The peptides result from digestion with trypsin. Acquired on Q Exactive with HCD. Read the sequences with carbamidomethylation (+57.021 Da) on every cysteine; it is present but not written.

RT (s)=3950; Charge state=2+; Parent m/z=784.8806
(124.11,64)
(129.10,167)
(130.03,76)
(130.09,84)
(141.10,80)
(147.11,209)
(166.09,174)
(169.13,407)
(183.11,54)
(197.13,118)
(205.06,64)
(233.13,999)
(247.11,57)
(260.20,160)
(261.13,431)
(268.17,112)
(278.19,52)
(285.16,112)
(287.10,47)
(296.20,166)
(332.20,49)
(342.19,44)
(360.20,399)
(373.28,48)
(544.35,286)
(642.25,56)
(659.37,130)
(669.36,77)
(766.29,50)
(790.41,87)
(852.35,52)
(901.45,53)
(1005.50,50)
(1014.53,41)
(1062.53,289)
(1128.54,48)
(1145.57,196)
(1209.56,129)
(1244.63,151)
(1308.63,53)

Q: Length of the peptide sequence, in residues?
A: The peptide has 14 residues.

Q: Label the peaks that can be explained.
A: 147.11: y1 | 260.20: y2 | 373.28: y3 | 544.35: y5 | 659.37: y6 | 790.41: y7 | 1005.50: y9 | 1062.53: y10 | 1209.56: y11 | 1308.63: y12 | 261.13: b2 | 360.20: b3 | 129.10: y1-H2O | 130.09: y1-NH3 | 901.45: y8-NH3 | 1145.57: y11-CH4SO | 1244.63: y12-CH4SO | 197.13: b2-CH4SO | 296.20: b3-CH4SO | 342.19: b3-H2O | 233.13: a2 | 332.20: a3 | 205.06: internal M[Oxidation]G | 247.11: internal VM[Oxidation] | 285.16: internal GNL | 287.10: internal DGN

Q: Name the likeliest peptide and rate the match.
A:
- M[Oxidation]IVM[Oxidation]GSQMDGNLLK: confident, 99%

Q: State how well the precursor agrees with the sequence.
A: Taking 784.8777 as the calculated m/z, the error equals +3.7 ppm.